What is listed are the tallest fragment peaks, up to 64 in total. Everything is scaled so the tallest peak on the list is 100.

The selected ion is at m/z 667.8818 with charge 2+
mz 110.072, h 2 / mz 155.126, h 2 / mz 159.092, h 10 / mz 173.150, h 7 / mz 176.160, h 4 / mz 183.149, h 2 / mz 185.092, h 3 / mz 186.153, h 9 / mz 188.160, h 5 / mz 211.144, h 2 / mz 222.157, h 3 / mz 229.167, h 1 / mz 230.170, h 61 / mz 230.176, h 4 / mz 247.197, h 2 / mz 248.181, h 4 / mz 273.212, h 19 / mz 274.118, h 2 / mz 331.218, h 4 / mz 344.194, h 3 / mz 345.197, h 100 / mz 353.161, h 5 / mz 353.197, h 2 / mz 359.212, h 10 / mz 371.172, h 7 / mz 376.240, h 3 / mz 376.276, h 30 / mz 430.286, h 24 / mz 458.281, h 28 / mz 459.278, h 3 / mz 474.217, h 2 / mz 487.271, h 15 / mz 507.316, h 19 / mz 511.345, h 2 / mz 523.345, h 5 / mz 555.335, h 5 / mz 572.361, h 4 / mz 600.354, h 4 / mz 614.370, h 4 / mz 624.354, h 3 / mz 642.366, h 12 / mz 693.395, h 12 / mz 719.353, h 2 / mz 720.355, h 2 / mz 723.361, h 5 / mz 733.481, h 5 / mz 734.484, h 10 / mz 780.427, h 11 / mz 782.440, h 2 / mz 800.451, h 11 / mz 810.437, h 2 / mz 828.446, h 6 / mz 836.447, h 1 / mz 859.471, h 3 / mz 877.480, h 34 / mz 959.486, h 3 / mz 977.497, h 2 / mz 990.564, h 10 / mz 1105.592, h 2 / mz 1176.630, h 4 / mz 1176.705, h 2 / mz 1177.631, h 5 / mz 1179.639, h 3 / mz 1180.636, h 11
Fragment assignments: 376.276: y1, 507.316: y2, 693.395: y3, 780.427: y4, 877.480: y5, 990.564: y6, 345.197: b1, 458.281: b2, 555.335: b3, 642.366: b4, 828.446: b5, 959.486: b6, 859.471: y5-H2O, 487.271: y6-NH3++, 624.354: b4-H2O, 810.437: b5-H2O, 430.286: a2, 614.370: a4, 800.451: a5, 183.149: LP-CO internal, 185.092: PS internal, 211.144: LP internal, 274.118: SW internal, 353.161: PSW-H2O internal, 371.172: PSW internal, 159.092: imm(W), 230.170: cleaved tag
Putative IDs:
#1 (tmt)-DLPSWMK(tmt) - high, 99%
Elemental formula: C56[13C]8H101N11[15N]2O15S
Precursor mass error: +1.5 ppm
Explained intensity: 73%
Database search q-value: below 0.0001

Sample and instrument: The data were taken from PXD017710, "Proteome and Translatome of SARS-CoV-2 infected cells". The specimen is from Homo sapiens. Conditions of this sample: run type: fraction series; material: cells; fraction: 6. The proteins had been digested by trypsin. Mass spectrometer: Q Exactive HF. Fragmentation method: HCD.